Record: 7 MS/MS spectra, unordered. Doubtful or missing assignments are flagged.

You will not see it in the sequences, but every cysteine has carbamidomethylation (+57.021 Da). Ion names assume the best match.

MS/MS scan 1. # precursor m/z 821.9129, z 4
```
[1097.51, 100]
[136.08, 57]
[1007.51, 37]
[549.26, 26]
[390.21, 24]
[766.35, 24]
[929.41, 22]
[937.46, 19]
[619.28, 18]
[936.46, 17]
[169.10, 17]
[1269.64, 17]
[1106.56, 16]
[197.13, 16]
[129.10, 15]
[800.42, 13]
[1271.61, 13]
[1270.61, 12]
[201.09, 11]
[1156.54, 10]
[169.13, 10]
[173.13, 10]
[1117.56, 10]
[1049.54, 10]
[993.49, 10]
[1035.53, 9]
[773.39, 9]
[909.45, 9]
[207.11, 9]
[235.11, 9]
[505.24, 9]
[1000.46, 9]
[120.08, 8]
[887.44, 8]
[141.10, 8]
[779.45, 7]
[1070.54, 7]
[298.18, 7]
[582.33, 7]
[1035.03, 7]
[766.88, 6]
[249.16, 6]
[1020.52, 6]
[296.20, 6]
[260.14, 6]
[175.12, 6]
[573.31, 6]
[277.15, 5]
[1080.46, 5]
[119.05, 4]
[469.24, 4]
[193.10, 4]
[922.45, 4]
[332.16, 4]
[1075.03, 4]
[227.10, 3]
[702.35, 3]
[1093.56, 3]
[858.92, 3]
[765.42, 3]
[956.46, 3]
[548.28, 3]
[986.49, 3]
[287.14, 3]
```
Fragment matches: 120.08 = imm F | 136.08 = imm Y | 141.10 = internal PA-CO | 169.10 = internal PA | 169.13 = internal VP-CO | 175.12 = y1 | 197.13 = internal VP | 201.09 = internal AE | 207.11 = internal AY-CO | 235.11 = internal AY | 249.16 = internal YL-CO | 277.15 = internal YL | 298.18 = internal TVP | 332.16 = internal PAY | 390.21 = y3 | 505.24 = y4 | 549.26 = y9++ | 619.28 = y5 | 766.35 = y6 | 929.41 = y7 | 1000.46 = y8 | 1097.51 = y9
Likeliest peptide: M[Oxidation]KETAENYLGHTAKNAVITVPAYFNDSQR
Confidence: highly likely

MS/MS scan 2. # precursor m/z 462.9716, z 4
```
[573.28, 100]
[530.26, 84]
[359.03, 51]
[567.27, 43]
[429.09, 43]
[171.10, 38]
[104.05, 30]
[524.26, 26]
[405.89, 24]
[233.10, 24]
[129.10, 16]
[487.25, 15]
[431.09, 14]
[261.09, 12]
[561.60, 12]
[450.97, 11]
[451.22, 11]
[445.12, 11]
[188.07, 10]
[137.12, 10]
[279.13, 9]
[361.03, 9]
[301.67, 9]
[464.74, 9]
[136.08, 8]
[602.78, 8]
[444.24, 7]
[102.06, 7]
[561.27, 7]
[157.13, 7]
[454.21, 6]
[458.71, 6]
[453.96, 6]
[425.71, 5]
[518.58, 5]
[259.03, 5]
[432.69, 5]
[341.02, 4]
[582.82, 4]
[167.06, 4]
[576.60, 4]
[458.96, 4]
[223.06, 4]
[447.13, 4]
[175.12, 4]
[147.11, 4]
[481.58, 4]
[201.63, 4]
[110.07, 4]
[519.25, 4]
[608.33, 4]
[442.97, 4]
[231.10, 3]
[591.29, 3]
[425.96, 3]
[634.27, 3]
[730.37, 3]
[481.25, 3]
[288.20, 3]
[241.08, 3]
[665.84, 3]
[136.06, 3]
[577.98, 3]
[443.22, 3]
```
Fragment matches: 102.06 = imm E | 104.05 = imm M | 175.12 = y1 | 201.63 = y3++ | 233.10 = a2 | 261.09 = b2 | 301.67 = y5++ | 405.89 = y10+++ | 444.24 = y11+++ | 458.71 = p-NH3++++ | 458.96 = p-NH3++++ isotope | 487.25 = y12+++ | 530.26 = y13+++ | 573.28 = y14+++ | 608.33 = y10++ | 665.84 = y11++ | 730.37 = y12++
Likeliest peptide: MEEEDKERAEAERAR
Confidence: almost certain

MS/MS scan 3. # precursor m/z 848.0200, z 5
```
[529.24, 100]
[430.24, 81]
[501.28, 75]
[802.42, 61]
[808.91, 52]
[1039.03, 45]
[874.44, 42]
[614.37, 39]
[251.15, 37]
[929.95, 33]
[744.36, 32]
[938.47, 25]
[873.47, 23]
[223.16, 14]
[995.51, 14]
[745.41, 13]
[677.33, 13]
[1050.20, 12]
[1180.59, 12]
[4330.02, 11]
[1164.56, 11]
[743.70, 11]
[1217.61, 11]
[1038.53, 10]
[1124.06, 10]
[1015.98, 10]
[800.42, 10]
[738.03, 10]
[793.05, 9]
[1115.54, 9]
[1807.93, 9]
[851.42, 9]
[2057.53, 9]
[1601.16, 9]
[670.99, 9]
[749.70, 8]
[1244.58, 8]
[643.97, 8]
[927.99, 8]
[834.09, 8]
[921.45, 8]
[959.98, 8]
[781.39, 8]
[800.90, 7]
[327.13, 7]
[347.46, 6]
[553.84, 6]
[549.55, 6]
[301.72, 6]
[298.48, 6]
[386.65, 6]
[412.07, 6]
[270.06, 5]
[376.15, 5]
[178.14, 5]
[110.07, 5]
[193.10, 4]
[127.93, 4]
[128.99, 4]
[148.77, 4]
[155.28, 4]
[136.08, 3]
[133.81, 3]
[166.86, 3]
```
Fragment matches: 110.07 = imm H | 136.08 = imm Y | 223.16 = a2 | 251.15 = b2 | 376.15 = internal YDP | 430.24 = y4 | 501.28 = y5 | 529.24 = b4 | 614.37 = y6 | 745.41 = y7 | 749.70 = b19+++ | 802.42 = y8 | 808.91 = y17++ | 873.47 = y9 | 874.44 = y18++ | 929.95 = y19-NH3++ | 938.47 = y19++ | 1038.53 = y21++ | 1039.03 = y21++ isotope | 1115.54 = b19-NH3++ | 1180.59 = b20++
Likeliest peptide: HLYDPKMQTDKPFDQTTISLQMGTNKGASQAGMLAPGTR via the M+1 peak
Confidence: about even
Other candidates: HLYDPKMQTDKPFDQTTISLQ[Deamidated]MGTNKGASQAGMLAPGTR (about even)

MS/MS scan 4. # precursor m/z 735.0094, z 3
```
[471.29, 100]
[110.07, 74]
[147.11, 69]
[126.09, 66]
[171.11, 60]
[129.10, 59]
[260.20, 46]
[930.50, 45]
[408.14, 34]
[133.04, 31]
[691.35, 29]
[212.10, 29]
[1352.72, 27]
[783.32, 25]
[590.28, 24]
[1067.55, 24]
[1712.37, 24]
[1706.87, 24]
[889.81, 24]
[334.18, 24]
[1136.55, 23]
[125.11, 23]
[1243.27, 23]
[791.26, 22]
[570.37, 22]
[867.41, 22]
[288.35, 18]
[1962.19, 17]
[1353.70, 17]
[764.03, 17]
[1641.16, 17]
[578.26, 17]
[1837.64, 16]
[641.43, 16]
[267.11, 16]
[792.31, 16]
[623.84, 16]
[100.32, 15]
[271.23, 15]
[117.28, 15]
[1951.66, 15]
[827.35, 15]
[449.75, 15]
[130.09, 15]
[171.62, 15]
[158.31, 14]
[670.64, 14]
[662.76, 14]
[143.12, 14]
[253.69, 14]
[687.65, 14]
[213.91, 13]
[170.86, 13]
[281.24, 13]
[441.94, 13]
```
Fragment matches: 110.07 = imm H | 129.10 = y1-H2O | 130.09 = y1-NH3 | 133.04 = imm C(cam) | 143.12 = a1 | 147.11 = y1 | 171.11 = b1 | 260.20 = y2 | 334.18 = b2 | 408.14 = internal YED | 471.29 = y4 | 570.37 = y5 | 578.26 = b4
Likeliest peptide: [Acetyl]-KYEDICPSTHNMDVPNIK
Confidence: highly likely

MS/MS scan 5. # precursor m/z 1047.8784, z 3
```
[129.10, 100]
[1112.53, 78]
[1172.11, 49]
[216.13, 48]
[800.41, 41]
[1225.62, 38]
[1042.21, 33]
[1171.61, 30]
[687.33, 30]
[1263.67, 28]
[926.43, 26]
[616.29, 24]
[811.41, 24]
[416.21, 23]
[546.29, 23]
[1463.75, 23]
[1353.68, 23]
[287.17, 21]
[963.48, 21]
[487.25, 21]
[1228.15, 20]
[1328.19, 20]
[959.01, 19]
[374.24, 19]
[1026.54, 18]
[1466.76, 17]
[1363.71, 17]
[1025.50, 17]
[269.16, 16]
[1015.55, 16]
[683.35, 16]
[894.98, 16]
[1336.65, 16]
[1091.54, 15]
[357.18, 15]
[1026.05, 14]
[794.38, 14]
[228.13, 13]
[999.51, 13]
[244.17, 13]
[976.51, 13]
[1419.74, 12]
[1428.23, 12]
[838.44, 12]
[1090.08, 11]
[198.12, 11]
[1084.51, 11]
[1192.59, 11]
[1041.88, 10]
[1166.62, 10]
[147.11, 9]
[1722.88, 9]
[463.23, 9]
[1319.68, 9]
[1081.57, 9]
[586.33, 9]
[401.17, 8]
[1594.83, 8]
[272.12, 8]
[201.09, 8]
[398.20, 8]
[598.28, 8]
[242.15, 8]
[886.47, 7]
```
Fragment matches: 129.10 = y1-H2O | 147.11 = y1 | 198.12 = b2-H2O | 201.09 = internal AE | 216.13 = b2 | 228.13 = internal VQ | 242.15 = internal QL | 269.16 = b3-H2O | 272.12 = internal AEA | 287.17 = b3 | 374.24 = y3 | 398.20 = b4-H2O | 401.17 = internal AEAE | 416.21 = b4 | 487.25 = b5 | 546.29 = y5 | 598.28 = b6-H2O | 616.29 = b6 | 683.35 = y6 | 687.33 = b7 | 794.38 = y7-NH3 | 800.41 = b8 | 811.41 = y7 | 838.44 = b15++ | 886.47 = b16-NH3++ | 894.98 = b16++ | 926.43 = y8 | 959.01 = b17++ | 963.48 = b9 | 1015.55 = b18++ | 1025.50 = y9 | 1026.05 = y18++ | 1041.88 = p-H2O+++ | 1042.21 = p-NH3+++ | 1081.57 = y19-NH3++ | 1090.08 = y19++ | 1091.54 = b10 | 1112.53 = y10 | 1171.61 = y20++ | 1172.11 = y20++ isotope | 1192.59 = b11 | 1225.62 = y11 | 1228.15 = y21++ | 1263.67 = y22++ | 1319.68 = y23-NH3++ | 1328.19 = y23++ | 1336.65 = y12-NH3 | 1353.68 = y12 | 1363.71 = y24++ | 1428.23 = y25++ | 1463.75 = y26++ | 1466.76 = y13 | 1594.83 = y14 | 1722.88 = y15
Likeliest peptide: SKAEAEALYQTKVQQLQISVDQHGDNLK
Confidence: almost certain

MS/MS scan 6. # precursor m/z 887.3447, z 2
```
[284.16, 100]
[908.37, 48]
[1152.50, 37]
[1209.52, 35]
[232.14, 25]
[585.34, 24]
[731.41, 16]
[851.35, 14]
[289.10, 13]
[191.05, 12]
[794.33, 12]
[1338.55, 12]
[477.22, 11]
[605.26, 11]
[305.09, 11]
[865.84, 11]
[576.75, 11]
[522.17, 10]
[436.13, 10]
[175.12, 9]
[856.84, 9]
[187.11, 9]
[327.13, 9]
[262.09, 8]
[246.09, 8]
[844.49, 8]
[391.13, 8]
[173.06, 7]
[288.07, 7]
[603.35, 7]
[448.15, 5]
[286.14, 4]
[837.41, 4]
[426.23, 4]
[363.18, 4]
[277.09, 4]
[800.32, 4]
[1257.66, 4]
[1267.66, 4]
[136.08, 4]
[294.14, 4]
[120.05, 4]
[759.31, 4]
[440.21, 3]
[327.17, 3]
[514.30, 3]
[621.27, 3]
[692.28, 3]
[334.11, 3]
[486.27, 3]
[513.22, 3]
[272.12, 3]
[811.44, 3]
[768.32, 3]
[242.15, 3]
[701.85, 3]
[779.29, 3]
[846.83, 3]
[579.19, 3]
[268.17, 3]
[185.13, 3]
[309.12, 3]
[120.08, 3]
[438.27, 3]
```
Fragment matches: 120.08 = imm F | 175.12 = y1 | 191.05 = b1 | 232.14 = y2 | 246.09 = internal NM | 305.09 = b3 | 363.18 = y3 | 436.13 = b4 | 477.22 = y4 | 576.75 = y11++ | 605.26 = y12++ | 794.33 = y7 | 851.35 = y8 | 908.37 = y9 | 1152.50 = y11 | 1209.52 = y12 | 1338.55 = y13
Likeliest peptide: [Carbamyl]-M[Oxidation]GGMEGPFGGGMENMGR
Confidence: about even
Other candidates: [Carbamyl]-MGGM[Oxidation]EGPFGGGMENMGR (about even)
The peaks do not settle the modification site.

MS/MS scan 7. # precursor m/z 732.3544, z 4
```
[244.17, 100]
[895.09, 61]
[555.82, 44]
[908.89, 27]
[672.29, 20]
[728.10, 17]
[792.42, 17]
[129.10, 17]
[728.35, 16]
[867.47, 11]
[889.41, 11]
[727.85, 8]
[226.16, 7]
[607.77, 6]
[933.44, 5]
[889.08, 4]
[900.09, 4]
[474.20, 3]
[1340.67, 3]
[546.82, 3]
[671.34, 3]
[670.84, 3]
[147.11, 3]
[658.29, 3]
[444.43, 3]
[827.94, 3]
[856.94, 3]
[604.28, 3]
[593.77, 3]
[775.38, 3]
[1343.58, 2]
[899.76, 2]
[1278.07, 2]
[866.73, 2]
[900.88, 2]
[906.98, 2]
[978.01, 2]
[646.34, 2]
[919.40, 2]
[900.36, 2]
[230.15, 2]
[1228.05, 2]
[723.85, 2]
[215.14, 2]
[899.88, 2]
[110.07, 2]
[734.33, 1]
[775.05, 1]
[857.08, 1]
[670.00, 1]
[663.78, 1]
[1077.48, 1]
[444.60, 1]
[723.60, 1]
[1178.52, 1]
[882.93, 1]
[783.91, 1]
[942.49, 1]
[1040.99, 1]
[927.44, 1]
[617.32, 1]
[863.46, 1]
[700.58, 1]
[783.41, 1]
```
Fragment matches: 110.07 = imm H | 129.10 = y1-H2O | 147.11 = y1 | 226.16 = y2-H2O | 230.15 = b2 | 244.17 = y2 | 474.20 = internal WETG | 546.82 = y10-H2O++ | 555.82 = y10++ | 604.28 = b5 | 607.77 = b10++ | 617.32 = y16+++ | 663.78 = b11-NH3++ | 670.00 = y18+++ | 672.29 = b11++ | 727.85 = p-H2O++++ | 728.10 = p-NH3++++ | 728.35 = p-NH3++++ isotope | 775.05 = y20+++ | 775.38 = y20+++ isotope | 783.41 = y14-H2O++ | 783.91 = y14-H2O++ isotope | 792.42 = y14++ | 856.94 = y15++ | 866.73 = y22+++ | 895.09 = b23+++ | 899.76 = y23+++ | 899.88 = b15-H2O++ | 900.09 = y23+++ isotope | 908.89 = b15++ | 919.40 = b7 | 927.44 = b24+++ | 933.44 = y24+++ | 1077.48 = b9 | 1343.58 = b11
Likeliest peptide: KTVCDWETGHEPFNDPALRGEKDPK
Confidence: highly likely

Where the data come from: Sample from Homo sapiens. The proteins underwent trypsin digestion. Fragmentation by HCD.